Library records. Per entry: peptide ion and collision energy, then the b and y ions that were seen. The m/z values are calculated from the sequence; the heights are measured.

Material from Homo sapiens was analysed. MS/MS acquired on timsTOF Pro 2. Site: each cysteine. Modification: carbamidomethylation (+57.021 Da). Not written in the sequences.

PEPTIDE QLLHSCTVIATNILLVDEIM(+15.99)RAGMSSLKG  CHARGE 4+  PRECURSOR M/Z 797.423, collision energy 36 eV
420.705 645 b7++
470.239 618 b8++
492.293 319 b4+
526.781 805 b9++
562.300 361 b10++
612.824 264 b11++
648.326 505 y12++
669.845 268 b12++
705.839 257 y13++
726.387 299 b13++
739.356 463 b6+
750.381 393 y8+
755.374 622 y14++
782.929 319 b14++
811.916 999 y15++
840.403 303 b7+
868.458 214 y16++
906.483 179 y9+
925.000 323 y17++
939.472 218 b8+
982.021 381 y18++
1032.545 361 y19++
1052.556 152 b9+
1068.064 498 y20++
1123.593 190 b10+
1124.606 132 y21++
1166.602 400 y11+
1224.664 307 y23++
1304.679 361 y24++
1338.683 439 b12+
1509.740 190 y14+

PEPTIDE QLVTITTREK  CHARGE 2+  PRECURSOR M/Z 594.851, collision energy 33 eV
242.150 603 b2+
341.218 548 b3+
432.257 269 y3+
442.266 781 b4+
533.304 350 y4+
634.352 999 y5+
656.398 380 b6+
747.436 309 y6+
848.484 639 y7+
913.547 533 b8+
947.552 999 y8+
1042.589 249 b9+
1060.636 578 y9+

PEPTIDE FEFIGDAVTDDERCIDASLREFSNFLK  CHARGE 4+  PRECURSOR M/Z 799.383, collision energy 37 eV
261.158 639 y4++
277.118 999 b2+
424.187 965 b3+
537.271 564 b4+
656.356 911 y11++
748.339 224 b13++
755.409 326 y6+
850.427 428 y14++
992.999 557 y16++
1040.552 496 y8+
1208.084 299 y20++
1220.558 469 b21++

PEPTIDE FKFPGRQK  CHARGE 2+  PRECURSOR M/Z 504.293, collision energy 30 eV
276.171 208 b2+
423.239 196 b3+
431.272 55 y3+
488.294 100 y4+
585.347 999 y5+
732.415 834 y6+
733.414 259 b6+
860.510 128 y7+
861.473 61 b7+

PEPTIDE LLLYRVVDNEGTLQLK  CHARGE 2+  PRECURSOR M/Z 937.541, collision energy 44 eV
388.255 999 y3+
501.340 513 y4+
659.409 782 y6+
659.424 313 b5+
857.561 217 b7+
902.494 565 y8+
972.588 599 b8+
1373.742 400 b12+

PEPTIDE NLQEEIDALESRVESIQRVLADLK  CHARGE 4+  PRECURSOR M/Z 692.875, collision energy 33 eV
260.197 999 y2+
356.193 261 b3+
446.261 177 y4+
485.235 245 b4+
614.278 158 b5+
658.413 207 y6+
749.381 324 b13++
871.992 101 y15++
928.534 250 y16++
964.052 275 y17++
1021.566 468 y18++
1142.629 142 y20++

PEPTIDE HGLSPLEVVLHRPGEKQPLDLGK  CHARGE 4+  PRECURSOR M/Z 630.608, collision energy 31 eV
317.218 251 y3+
395.204 544 b4+
492.257 557 b5+
514.293 658 y9++
605.341 485 b6+
642.382 526 y6+
669.380 981 y12++
669.886 778 b12++
734.383 341 b7+
737.910 515 y13++
794.452 772 y14++
811.444 305 b15++
833.452 754 b8+
843.986 407 y15++
893.520 999 y16++
932.520 455 b9+
1182.663 108 b11+

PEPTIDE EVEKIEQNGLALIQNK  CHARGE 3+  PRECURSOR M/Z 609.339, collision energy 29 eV
229.118 601 b2+
389.214 666 y3+
502.298 688 y4+
514.256 449 b9++
570.798 984 b10++
606.317 999 b11++
615.382 463 y5+
686.420 565 y6+
719.401 789 b13++
799.504 659 y7+
1027.505 478 b9+
1140.589 72 b10+
1211.627 608 b11+
1324.711 630 b12+

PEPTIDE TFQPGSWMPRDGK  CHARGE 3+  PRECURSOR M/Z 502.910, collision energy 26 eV
249.123 557 b2+
565.774 999 y10++
572.315 365 y5+
629.803 577 y11++
703.338 701 y12++
703.356 922 y6+
889.435 538 y7+
976.467 403 y8+
1033.488 605 y9+
1130.541 989 y10+

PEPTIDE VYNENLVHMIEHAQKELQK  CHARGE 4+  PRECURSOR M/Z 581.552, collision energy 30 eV
263.139 402 b2+
388.255 367 y3+
422.748 273 y7++
491.277 351 y8++
506.225 199 b4+
517.298 250 y4+
645.393 336 y5+
677.861 460 y11++
733.352 336 b6+
740.356 457 b12++
746.390 999 y12++
773.452 371 y6+
795.925 921 y13++
844.489 160 y7+
852.467 492 y14++
903.951 667 b15++
909.488 332 y15++
969.479 113 b8+
974.009 921 y16++
981.548 300 y8+
1031.031 207 y17++
1100.519 207 b9+
1110.590 269 y9+
1223.674 180 y10+

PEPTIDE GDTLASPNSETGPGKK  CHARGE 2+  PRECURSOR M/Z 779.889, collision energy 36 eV
274.103 717 b3+
387.187 838 b4+
429.282 989 y4+
458.225 494 b5+
545.257 919 b6+
587.351 999 y6+
716.394 575 y7+
972.427 676 b10+
1014.521 818 y10+
1101.553 444 y11+
1172.591 585 y12+